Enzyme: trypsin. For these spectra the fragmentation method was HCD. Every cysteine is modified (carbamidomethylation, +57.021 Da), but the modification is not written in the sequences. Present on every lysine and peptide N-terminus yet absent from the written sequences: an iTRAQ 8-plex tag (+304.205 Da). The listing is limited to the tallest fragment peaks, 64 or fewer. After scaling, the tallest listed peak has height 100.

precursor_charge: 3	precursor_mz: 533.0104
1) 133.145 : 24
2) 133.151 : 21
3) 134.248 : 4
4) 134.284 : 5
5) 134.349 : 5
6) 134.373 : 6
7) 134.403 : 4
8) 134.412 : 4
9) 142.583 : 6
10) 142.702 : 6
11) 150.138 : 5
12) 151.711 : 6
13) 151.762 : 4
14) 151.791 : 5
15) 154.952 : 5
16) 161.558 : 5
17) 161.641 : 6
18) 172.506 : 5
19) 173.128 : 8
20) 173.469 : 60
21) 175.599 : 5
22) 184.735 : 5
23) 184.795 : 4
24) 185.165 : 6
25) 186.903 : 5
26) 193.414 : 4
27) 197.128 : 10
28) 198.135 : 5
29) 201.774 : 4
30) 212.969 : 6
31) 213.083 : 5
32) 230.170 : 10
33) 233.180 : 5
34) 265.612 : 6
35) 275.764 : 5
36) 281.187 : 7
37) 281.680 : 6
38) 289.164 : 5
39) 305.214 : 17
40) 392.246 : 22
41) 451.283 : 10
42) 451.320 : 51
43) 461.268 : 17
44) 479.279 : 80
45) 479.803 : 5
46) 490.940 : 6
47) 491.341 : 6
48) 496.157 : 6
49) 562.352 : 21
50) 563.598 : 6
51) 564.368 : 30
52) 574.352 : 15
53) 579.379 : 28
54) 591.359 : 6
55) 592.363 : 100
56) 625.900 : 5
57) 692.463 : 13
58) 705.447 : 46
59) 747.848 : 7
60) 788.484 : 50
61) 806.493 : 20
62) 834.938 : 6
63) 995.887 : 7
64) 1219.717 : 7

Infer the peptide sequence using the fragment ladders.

Precursor m/z 533.0104, charge 3+, neutral mass 1596.009 Da.

y ions read from the C-terminal end; the starting point is water plus a proton (19.018):
y1 451.320: +432.302 = K(+304.21)
y2 579.379: +128.059 = Q
y3 692.463: +113.084 = L/I
Final y -> MH+: 904.55 = an unread stretch

For the b series, read from the N-terminus and start from a proton (1.007):
b1 392.246: +391.239 = S with the terminal +304.21
b2 479.279: +87.033 = S
b3 592.363: +113.084 = L/I
b4 705.447: +113.084 = L/I
b5 806.493: +101.046 = T

From b 806.493, y 692.463 and the neutral mass: 99.07 = V

Matched peptide: SSILTVLQK. Calculated mass: 1596.007 Da. Caveat: nothing in these steps tells L from I.

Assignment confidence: firm, 99%
Peak annotations: b3 = 592.363, b2 = 479.279, y1 = 451.320, b5-H2O = 788.484, b4 = 705.447, a3 = 564.368, y2 = 579.379, b1 = 392.246, y2-NH3 = 562.352, b5 = 806.493, b2-H2O = 461.268, cleaved tag = 305.214, b3-H2O = 574.352, y3 = 692.463, a2 = 451.283, y2-NH3^2 = 281.680